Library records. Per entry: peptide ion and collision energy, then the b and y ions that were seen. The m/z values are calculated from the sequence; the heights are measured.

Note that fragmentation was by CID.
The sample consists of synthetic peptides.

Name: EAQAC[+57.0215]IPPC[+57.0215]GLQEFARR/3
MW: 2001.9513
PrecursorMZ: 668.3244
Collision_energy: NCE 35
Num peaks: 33
201.087 1 b2
201.632 1 y3^2
275.166 1 y4^2
329.146 4 b3
331.220 1 y2
339.688 1 y5^2
400.183 4 b4
402.257 1 y3
460.259 1 y7^2
488.770 2 y8^2
549.326 4 y4
560.213 6 b5
568.785 4 y9^2
617.311 12 y10^2
673.297 1 b6
678.368 1 y5
722.380 71 y12^2
770.350 1 b7
802.395 100 y13^2
806.427 2 y6
837.914 73 y14^2
867.403 1 b8
901.943 6 y15^2
914.927 1 b16^2
919.511 1 y7
937.462 1 y16^2
976.532 1 y8
1027.434 1 b9
1084.455 1 b10
1136.563 1 y9
1197.539 1 b11
1233.616 1 y10
1454.640 1 b13

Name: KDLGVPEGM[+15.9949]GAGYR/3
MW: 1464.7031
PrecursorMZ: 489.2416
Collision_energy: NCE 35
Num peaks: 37
175.119 1 y1
198.106 1 y3^2
207.621 1 b4^2
233.624 1 y4^2
244.129 1 b2
262.135 1 y5^2
335.652 2 y6^2
338.182 1 y2
357.213 1 b3
364.163 3 y7^2
370.203 1 b7^2
395.204 5 y3
398.714 1 b8^2
414.235 1 b4
428.685 1 y8^2
466.241 1 y4
472.231 5 b9^2
477.211 100 y9^2
500.742 1 b10^2
513.303 44 b5
523.262 8 y5
526.745 1 y10^2
536.261 4 b11^2
555.256 1 y11^2
564.771 1 b12^2
610.356 1 b6
611.798 1 y12^2
646.303 1 b13^2
669.311 1 y13^2
670.298 1 y6
727.319 1 y7
739.398 2 b7
796.420 1 b8
856.362 1 y8
943.455 1 b9
953.415 1 y9
1000.477 1 b10

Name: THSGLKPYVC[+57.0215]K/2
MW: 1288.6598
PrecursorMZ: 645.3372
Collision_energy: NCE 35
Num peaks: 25
239.114 44 b2
307.143 18 y2
326.146 7 b3
383.167 3 b4
406.212 5 y3
442.735 1 b8^2
454.257 2 y7^2
482.768 1 y8^2
492.269 3 b9^2
496.251 24 b5
526.284 23 y9^2
569.275 8 y4
572.284 25 b10^2
594.813 19 y10^2
624.346 21 b6
666.328 45 y5
721.399 2 b7
794.423 24 y6
884.462 10 b8
907.507 9 y7
964.528 42 y8
983.531 38 b9
1051.560 100 y9
1143.562 14 b10
1188.619 1 y10

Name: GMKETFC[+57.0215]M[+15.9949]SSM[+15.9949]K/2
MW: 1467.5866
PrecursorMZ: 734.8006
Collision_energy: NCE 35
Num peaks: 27
294.148 2 y2
317.164 6 b3
347.665 3 b6^2
381.180 15 y3
446.207 40 b4
461.677 4 y7^2
468.212 19 y4
501.198 1 b8^2
512.201 8 y8^2
547.254 25 b5
576.722 10 y9^2
588.230 13 b10^2
615.248 21 y5
640.770 91 y10^2
661.748 20 b11^2
694.323 100 b6
706.290 22 y11^2
775.278 41 y6
854.354 14 b7
922.347 39 y7
1001.389 13 b8
1023.394 58 y8
1088.421 34 b9
1152.437 47 y9
1175.453 8 b10
1280.532 3 y10
1322.488 16 b11

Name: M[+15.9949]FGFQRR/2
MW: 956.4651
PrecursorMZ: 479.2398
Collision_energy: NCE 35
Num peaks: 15
175.119 30 y1
295.111 33 b2
303.677 3 y4^2
331.220 6 y2
332.188 13 y5^2
352.133 8 b3
392.184 5 b6^2
405.722 15 y6^2
459.279 11 y3
499.201 10 b4
606.347 2 y4
627.260 5 b5
663.369 76 y5
783.361 43 b6
810.437 100 y6

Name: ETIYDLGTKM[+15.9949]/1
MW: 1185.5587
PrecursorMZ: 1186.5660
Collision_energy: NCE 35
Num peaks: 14
344.182 2 b3
395.196 12 y3
452.217 40 y4
507.245 2 b4
565.301 100 y5
622.272 11 b5
680.328 33 y6
735.356 39 b6
792.377 23 b7
843.392 42 y7
893.425 73 b8
956.476 7 y8
1021.520 52 b9
1057.523 19 y9

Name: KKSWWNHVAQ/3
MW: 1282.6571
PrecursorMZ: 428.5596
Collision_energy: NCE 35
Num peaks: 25
129.102 9 b2^2
147.076 31 y1
159.095 1 Imm-W
218.114 10 y2
257.197 1 b2
284.646 1 y5^2
317.182 3 y3
344.229 2 b3
358.698 6 b5^2
377.685 4 y6^2
415.719 2 b6^2
454.241 3 y4
470.725 3 y7^2
484.248 11 b7^2
514.241 4 y8^2
530.309 4 b4
533.783 23 b8^2
568.284 23 y5
569.301 100 b9^2
578.288 19 y9^2
716.388 1 b5
754.363 1 y6
830.431 1 b6
940.442 1 y7
967.490 1 b7

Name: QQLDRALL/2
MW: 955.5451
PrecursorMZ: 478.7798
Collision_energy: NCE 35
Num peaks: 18
236.666 1 y4^2
245.186 32 y2
257.124 19 b2
316.223 6 y3
321.172 1 b5^2
350.721 13 y6^2
356.690 6 b6^2
370.208 6 b3
413.233 100 b7^2
414.751 5 y7^2
472.324 26 y4
485.235 1 b4
587.351 65 y5
641.337 3 b5
700.435 76 y6
712.374 12 b6
825.458 8 b7
828.494 3 y7

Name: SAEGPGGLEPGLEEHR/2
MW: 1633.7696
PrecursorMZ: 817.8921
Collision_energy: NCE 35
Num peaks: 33
288.119 1 b3
312.178 5 y2
345.140 1 b4
441.220 4 y3
442.193 1 b5
483.736 1 y8^2
499.215 1 b6
540.278 1 y9^2
556.236 1 b7
568.788 1 y10^2
570.263 7 y4
645.826 22 y12^2
669.320 5 b8
674.336 35 y13^2
683.347 2 y5
738.857 12 y14^2
740.369 4 y6
774.376 2 y15^2
798.363 21 b9
837.421 100 y7
895.416 1 b10
952.437 1 b11
966.464 26 y8
1065.521 4 b12
1079.548 8 y9
1136.569 8 y10
1193.591 2 y11
1194.564 5 b13
1290.644 4 y12
1323.606 2 b14
1347.665 2 y13
1460.665 4 b15
1476.708 1 y14

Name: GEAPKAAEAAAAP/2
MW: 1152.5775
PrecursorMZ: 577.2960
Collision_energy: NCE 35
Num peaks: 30
187.071 2 b2
187.108 2 y2
258.108 1 b3
258.145 1 y3
277.650 1 b6^2
313.169 1 b7^2
329.182 1 y4
355.161 1 b4
400.219 1 y5
413.209 1 b9^2
448.727 4 b10^2
448.745 4 y10^2
483.256 1 b5
484.246 28 b11^2
484.264 28 y11^2
519.764 100 b12^2
529.262 2 y6
548.785 1 y12^2
554.293 3 b6
600.299 1 y7
625.330 1 b7
671.336 1 y8
754.373 1 b8
799.431 1 y9
825.410 1 b9
896.447 2 b10
896.484 2 y10
967.484 7 b11
967.521 7 y11
1038.521 22 b12

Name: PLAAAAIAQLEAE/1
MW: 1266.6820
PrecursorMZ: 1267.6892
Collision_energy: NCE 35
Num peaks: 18
353.218 1 b4
424.255 6 b5
461.224 1 y4
495.293 21 b6
589.283 1 y5
608.377 28 b7
660.320 2 y6
679.414 28 b8
773.404 4 y7
807.472 46 b9
844.441 3 y8
915.478 2 y9
920.556 67 b10
986.515 2 y10
1049.599 91 b11
1057.552 2 y11
1120.636 100 b12
1170.636 1 y12

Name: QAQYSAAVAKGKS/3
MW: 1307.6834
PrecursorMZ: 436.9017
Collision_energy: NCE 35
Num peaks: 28
146.087 1 y3^2
200.103 3 b2
210.134 1 y4^2
234.145 1 y2
245.653 2 y5^2
291.166 2 y3
295.187 6 y6^2
328.162 1 b3
330.706 11 y7^2
366.224 24 y8^2
409.740 56 y9^2
419.261 10 y4
490.298 12 y5
491.225 100 b4
491.272 100 y10^2
509.769 1 b10^2
555.301 22 y11^2
578.257 1 b5
589.367 5 y6
590.820 5 y12^2
649.294 1 b6
660.404 3 y7
720.331 1 b7
731.441 1 y8
818.473 1 y9
819.400 1 b8
890.437 1 b9
1018.532 1 b10